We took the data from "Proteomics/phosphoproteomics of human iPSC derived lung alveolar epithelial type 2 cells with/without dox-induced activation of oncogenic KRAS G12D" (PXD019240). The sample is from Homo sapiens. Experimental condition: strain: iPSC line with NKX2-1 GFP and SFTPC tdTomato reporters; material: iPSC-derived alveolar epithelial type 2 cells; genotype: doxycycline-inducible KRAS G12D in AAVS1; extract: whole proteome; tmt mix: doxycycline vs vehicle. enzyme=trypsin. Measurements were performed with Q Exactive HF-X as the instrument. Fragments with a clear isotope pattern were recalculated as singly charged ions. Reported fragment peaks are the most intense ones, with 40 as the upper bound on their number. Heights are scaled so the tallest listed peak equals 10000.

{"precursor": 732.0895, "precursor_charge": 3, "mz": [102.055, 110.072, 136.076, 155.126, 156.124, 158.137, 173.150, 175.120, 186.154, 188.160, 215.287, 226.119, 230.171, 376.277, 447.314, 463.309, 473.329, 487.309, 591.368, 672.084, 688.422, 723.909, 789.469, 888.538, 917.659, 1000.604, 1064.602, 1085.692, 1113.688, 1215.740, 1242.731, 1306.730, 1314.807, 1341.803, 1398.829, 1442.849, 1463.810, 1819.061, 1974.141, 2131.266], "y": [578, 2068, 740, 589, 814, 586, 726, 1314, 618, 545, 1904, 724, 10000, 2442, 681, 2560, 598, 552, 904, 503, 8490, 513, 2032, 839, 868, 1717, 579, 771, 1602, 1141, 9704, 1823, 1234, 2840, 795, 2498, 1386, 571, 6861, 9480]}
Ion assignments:
* 230.171 = intact tag
* 1242.731 = b7-CH4SO+
* 688.422 = y4+
* 1341.803 = b8-CH4SO+
* 463.309 = y2+
* 1442.849 = b9-CH4SO+
* 376.277 = y1+
* 789.469 = y5+
* 1306.730 = b7+
* 1000.604 = b5-CH4SO+
* 1113.688 = b6-CH4SO+
* 591.368 = y3+
* 888.538 = y6+
* 1064.602 = b5+
* 102.055 = E immonium
Candidate: [+229.1629]-M[+15.9949]GK[+229.1629]LC[+57.0215]IEVTPQSK[+229.1629]
Confidence: near certain
Modified residues: a TMT 6/10/11-plex tag on the N-terminus, oxidation on M1, a TMT 6/10/11-plex tag on K3, carbamidomethylation on C5 and a TMT 6/10/11-plex tag on K13; Intensity explained: 57%; Backbone bonds with an ion: 7 of 12; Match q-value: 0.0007; From protein: ATP-binding cassette sub-family E member 1 (ABCE1, P61221); Organism: Homo sapiens